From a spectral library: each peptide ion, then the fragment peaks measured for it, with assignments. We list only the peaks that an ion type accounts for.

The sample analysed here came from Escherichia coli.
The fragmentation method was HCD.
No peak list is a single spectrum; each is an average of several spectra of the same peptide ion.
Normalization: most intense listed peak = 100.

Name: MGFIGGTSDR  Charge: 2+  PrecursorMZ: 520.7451
[
120.081:100 imm. F
175.119:35 y1
189.069:24 b2
228.135:9 internal-IGG
233.165:28 internal-FI-28
261.159:26 internal-FI
336.137:32 b3
535.247:12 y5
575.244:5 y6-17
592.269:87 y6
705.353:30 y7
706.346:6 y7 iso1
852.421:5 y8
909.443:18 y9
]
Confidence: 0.99